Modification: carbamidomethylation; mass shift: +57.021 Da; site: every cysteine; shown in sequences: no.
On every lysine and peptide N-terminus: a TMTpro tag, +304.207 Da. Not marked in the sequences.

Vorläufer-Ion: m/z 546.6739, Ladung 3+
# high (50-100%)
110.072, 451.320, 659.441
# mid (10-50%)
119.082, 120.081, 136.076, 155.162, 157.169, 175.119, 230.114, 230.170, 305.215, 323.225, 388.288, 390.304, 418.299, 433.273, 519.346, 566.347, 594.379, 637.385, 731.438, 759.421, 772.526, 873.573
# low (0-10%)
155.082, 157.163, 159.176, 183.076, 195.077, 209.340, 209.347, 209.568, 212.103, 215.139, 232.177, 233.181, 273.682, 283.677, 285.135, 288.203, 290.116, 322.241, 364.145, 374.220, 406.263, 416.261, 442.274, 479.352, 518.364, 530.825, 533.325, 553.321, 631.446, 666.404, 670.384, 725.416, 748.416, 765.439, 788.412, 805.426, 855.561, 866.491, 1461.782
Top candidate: QLLITQADK (99%)
PTMs: only the fixed ones
Monoisotopic mass: 1637.0009 Da
Precursor error: -0.6 ppm
Intensity explained: 51%
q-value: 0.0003
Source protein: Myosin regulatory light chain 2, atrial isoform (MYL7, A0A9F2N141)
Protein positions: 128-136
Neutral mass: 1637.000 Da
Residues the ladder does not order: none
Marked peaks: 212.10 is internal TQ-H2O, 215.14 is internal IT, 230.11 is internal TQ, 283.68 is y2++, 305.22 is intact tag, 374.22 is y4-H2O++, 433.27 is b1, 451.32 is y1, 518.36 is a2, 566.35 is y2, 631.45 is a3, 637.39 is y3, 659.44 is b3, 748.42 is y4-NH3, 765.44 is y4, 772.53 is b4, 855.56 is b5-H2O, 866.49 is y5, 873.57 is b5

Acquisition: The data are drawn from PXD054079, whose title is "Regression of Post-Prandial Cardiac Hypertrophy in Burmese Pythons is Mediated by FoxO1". The sample was taken from Python bivittatus. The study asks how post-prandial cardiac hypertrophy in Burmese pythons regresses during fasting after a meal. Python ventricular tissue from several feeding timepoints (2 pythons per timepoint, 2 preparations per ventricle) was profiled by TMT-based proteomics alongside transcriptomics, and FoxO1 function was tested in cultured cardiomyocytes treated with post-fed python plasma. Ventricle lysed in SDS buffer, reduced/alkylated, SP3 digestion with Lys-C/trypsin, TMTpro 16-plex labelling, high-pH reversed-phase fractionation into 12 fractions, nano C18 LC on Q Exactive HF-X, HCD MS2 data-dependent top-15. Sample conditions: material: heart ventricle tissue; mixed: pooled feeding timepoints (TMT multiplex). Protein digestion was performed with trypsin. Source instrument: Q Exactive HF-X. The peak lists were processed by MaxQuant, which moves fragments of known charge to their 1+ m/z.